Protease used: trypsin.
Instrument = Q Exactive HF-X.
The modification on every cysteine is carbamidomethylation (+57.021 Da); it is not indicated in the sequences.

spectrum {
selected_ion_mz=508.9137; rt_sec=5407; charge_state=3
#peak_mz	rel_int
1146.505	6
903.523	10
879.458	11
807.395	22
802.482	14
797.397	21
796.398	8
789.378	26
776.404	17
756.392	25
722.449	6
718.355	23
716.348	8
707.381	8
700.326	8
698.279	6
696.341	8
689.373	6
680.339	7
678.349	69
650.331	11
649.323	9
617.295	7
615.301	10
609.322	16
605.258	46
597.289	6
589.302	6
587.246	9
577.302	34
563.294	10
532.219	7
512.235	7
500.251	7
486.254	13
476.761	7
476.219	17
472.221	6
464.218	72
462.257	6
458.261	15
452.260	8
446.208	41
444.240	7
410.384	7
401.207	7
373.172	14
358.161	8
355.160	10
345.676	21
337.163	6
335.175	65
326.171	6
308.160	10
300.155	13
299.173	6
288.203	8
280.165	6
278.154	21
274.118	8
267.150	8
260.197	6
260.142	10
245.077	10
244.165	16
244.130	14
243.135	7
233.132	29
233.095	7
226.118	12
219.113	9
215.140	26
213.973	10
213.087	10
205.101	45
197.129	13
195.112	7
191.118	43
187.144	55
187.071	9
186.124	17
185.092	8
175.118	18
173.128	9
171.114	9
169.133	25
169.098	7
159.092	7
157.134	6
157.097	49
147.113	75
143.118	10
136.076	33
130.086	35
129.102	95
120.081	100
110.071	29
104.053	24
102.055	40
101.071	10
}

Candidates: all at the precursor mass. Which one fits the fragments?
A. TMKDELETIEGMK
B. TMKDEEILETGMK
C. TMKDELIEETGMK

A
Matched b and y ions: 10 for A, 7 for B and 8 for C.

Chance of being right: 99%
Peak identities:
102.06: imm E
104.05: imm M
129.10: y1-H2O
130.09: y1-NH3
147.11: y1
205.10: a2
233.10: b2
260.14: y2-H2O
278.15: y2
300.16: int IEG
335.18: y3
355.16: int KDE-H2O
358.16: int DEL
373.17: int KDE
446.21: y4-H2O
464.22: y4
476.22: b4
486.25: int KDEL
577.30: y5
587.25: b5-H2O
605.26: b5
678.35: y6
700.33: b6-H2O
789.38: y7-H2O
807.40: y7